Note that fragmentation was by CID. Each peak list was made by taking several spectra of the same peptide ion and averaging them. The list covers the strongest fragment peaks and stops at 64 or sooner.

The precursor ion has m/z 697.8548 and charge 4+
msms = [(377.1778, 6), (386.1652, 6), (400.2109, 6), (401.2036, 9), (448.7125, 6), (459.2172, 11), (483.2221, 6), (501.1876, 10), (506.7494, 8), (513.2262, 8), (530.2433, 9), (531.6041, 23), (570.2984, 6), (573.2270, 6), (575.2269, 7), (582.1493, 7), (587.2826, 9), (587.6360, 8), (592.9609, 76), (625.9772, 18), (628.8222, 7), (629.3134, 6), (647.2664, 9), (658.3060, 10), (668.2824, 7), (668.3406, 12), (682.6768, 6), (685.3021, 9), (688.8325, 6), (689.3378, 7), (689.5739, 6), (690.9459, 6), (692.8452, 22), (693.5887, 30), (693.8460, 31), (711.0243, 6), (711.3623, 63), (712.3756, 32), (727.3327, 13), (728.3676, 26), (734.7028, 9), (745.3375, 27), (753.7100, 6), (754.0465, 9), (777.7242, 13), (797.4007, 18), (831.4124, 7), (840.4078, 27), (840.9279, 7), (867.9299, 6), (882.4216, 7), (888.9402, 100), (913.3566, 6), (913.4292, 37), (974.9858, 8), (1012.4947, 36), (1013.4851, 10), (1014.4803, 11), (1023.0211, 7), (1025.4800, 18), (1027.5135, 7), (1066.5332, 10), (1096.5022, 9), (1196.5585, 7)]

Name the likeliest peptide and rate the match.
KDSQAGASPAVPSHAQTTETVRPEPAR (99%)

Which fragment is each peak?
y16(2+)	888.94
y16(3+)	592.96
b10	913.43
b11	1012.49
b15-H2O(2+)	693.85
prec-NH3(4+)	693.59
y15(2+)	840.41
b8	745.34
y13(2+)	728.37
y14(3+)	531.60
y12(2+)	692.85
y17(3+)	625.98
b8-H2O	727.33
b11+2i	1014.48
b4	459.22
b11+i	1013.49
b7	658.31
y22(3+)+i	754.05
y21(3+)	734.70
b5	530.24
b6	587.28
b11(2+)	506.75
b5-NH3	513.23
b13	1196.56
y11(2+)	628.82
y15-H2O(2+)	831.41
b10-NH3(2+)	448.71
y11(2+)+i	629.31
b18(2+)	867.93
y20(3+)	711.02
y22(3+)	753.71